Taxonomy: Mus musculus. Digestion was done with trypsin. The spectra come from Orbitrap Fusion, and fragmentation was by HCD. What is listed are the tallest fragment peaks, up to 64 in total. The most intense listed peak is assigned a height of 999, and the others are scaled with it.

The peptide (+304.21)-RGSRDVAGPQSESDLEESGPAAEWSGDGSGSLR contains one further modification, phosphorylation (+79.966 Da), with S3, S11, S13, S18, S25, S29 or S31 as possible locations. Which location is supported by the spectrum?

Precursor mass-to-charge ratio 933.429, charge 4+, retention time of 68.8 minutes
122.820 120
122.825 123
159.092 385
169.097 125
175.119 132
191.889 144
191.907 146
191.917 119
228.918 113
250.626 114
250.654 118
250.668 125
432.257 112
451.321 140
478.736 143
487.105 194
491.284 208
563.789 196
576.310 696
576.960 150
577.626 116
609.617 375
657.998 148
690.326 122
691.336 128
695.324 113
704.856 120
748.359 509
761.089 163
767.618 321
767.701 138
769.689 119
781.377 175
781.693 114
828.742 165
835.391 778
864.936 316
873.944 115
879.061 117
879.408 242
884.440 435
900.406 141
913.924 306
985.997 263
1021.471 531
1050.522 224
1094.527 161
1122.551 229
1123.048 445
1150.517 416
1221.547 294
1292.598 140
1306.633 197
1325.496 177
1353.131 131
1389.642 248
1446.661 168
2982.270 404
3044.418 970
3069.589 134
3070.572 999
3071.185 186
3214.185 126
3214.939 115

The site is S3, that is, (+304.21)-RGS(+79.97)RDVAGPQSESDLEESGPAAEWSGDGSGSLR. Ion evidence (b5^2 at 478.736, b7^2 at 563.789 and b10^2 at 704.856) fits S3, not S11. The evidence from b5^2 at 478.736, b7^2 at 563.789 and b10^2 at 704.856 fits S3 and not S13. Supporting ion data: b7^2 at 563.789, b14^3 at 609.617 and b14^2 at 913.924. Fit: S3, not S18.

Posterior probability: 0.99
Fragment matches:
W immonium 159.092
int(PA) 169.097
y1 175.119
b2-H2O^2 250.668
y4 432.257
b5^2 478.736
b7^2 563.789
y6 576.310
b14^3 609.617
b16^3 690.326
y7 691.336
y14^2 695.324
b10^2 704.856
y8 748.359
y9 835.391
b14-H3PO4^2 864.936
b14^2 913.924
b16-H3PO4^2 985.997
y10 1021.471
b17-H3PO4^2 1050.522
b19-H3PO4^2 1122.551
b19-H3PO4^2 isotope 1123.048
y11 1150.517
y12 1221.547
y13 1292.598
b23-H3PO4^2 1306.633
y14 1389.642
y15 1446.661